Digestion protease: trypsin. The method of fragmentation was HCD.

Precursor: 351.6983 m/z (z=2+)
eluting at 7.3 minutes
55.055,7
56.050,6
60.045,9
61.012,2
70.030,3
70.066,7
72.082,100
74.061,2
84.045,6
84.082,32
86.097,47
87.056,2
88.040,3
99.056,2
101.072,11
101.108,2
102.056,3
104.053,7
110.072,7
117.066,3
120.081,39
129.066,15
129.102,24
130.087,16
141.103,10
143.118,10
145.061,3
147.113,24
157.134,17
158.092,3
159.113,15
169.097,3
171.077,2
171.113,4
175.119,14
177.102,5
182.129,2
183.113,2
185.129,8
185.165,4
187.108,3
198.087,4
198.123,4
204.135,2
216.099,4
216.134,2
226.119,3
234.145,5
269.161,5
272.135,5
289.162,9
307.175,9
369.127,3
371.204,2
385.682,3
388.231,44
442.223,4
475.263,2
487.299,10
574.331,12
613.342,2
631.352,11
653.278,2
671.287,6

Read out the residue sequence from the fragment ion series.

Precursor (2+) at m/z 351.6983: neutral mass 701.382 Da.

y series, read from the C-terminus, starting from water plus a proton (19.018):
y1 175.119: +156.101 = R
y2 289.162: +114.043 = N
y3 388.231: +99.069 = V
y4 487.299: +99.068 = V
y5 574.331: +87.032 = S
y6 631.352: +57.021 = G
Whole peptide (MH+) minus the last y ion: 71.04 = A

b ladder, starting at 1.007 for a proton, read from the N-terminus:
b? 129.066: +128.059 = perhaps Q, or A + G (order unknown)
b? 216.099: +87.033 = S

The matched peptide reads AGSVVNR and has a calculated mass of 701.382 Da.

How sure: 99%
Matched peaks: y1 at 175.119, y2 at 289.162, y3 at 388.231, y4 at 487.299, y5 at 574.331, y6 at 631.352, b2 at 129.066, b3 at 216.099, y1-NH3 at 158.092, y2-NH3 at 272.135, y3-NH3 at 371.204, y6-H2O at 613.342, y6-H2O^2 at 307.175, b3-H2O at 198.087, a2 at 101.072, int GS-CO at 117.066, int GS at 145.061, int SV-CO at 159.113, int SV-H2O at 169.097, int SV at 187.108, Imm-S at 60.045, Imm-V at 72.082, Imm-N at 87.056